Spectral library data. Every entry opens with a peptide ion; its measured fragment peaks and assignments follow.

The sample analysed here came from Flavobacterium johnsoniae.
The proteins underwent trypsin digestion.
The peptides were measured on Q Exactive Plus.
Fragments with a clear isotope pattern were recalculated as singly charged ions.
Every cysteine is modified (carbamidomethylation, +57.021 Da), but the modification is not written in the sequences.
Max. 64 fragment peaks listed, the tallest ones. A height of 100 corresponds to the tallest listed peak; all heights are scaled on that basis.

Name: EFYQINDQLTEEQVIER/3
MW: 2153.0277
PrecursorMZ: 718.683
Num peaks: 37
148.253 8
175.119 26 y(1)
176.755 8
181.421 8
201.123 11
228.133 12 IN internal
230.076 9 ND internal
244.093 8 DQ internal
249.124 24 a(2)
263.880 9
264.258 8
278.569 9
292.130 28 YQ internal
304.162 20 y(2)
325.150 17
388.326 10
417.244 42 y(3)
422.170 16 b(3)-18
460.273 11
516.317 33 y(4)
530.552 9
550.225 15 b(4)-18
568.241 23 b(4)
575.305 14
644.377 27 y(5)
681.351 10
773.418 24 y(6)
797.402 11
809.400 20
902.455 44 y(7)
903.470 11
907.498 13
1003.511 100 y(8)
1116.591 12 y(9)
1486.183 11
1698.724 13
1740.097 11
Estimated confidence: 99%